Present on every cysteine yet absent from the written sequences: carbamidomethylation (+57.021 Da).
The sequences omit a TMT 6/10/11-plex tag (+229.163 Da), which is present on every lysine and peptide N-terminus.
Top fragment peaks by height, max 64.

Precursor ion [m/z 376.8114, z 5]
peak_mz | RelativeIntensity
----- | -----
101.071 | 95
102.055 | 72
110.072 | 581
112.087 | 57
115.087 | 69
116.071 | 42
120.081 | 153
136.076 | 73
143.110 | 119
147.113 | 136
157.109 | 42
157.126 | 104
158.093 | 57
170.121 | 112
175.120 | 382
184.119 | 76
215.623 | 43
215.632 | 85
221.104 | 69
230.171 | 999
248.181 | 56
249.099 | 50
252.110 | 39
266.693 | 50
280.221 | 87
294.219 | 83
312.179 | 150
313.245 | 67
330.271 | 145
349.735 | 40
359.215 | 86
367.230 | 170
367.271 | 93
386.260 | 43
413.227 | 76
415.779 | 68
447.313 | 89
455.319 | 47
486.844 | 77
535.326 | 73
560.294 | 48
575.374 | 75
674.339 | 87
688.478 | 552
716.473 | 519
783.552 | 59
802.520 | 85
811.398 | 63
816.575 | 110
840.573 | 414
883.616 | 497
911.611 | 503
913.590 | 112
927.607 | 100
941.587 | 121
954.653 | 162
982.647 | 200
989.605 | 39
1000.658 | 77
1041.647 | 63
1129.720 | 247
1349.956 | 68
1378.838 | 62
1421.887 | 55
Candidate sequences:
1) EKPQQHNFTHR [confident, 99%]
PTMs: only the fixed ones | Monoisotopic mass: 1879.0219 Da | Error: -0.7 ppm | Bonds covered: 9 of 10 | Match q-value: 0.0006 | Protein match: Transducin beta-like protein 2 (TBL2, Q9Y4P3) | Residues: 70-80 | Precursor neutral mass: 1879.021 Da
Explained peaks:
  230.171 whole tag
  110.072 imm. H
  688.478 a2
  716.473 b2
  175.120 y1
  120.081 imm. F
  312.179 y2
  941.587 b4
  913.590 a4
  101.071 imm. Q
  674.339 y5
  359.215 b1
  413.227 y3
  535.326 b5 2+
  102.055 imm. E
  811.398 y6
  158.093 y1-NH3
  112.087 imm. R-NH3
  560.294 y4
  157.109 y1-H2O
  349.735 b2-H2O 2+

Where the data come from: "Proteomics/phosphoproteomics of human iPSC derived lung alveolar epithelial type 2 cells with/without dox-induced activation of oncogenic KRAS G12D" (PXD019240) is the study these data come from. The sample under study is from Homo sapiens. Sample details: strain: iPSC line with NKX2-1 GFP and SFTPC tdTomato reporters; material: iPSC-derived alveolar epithelial type 2 cells; genotype: doxycycline-inducible KRAS G12D in AAVS1; extract: whole proteome; tmt mix: doxycycline vs vehicle. The protease here was trypsin. Which instrument? Q Exactive HF-X. The software merged each recognised isotope cluster into one peak at charge 1.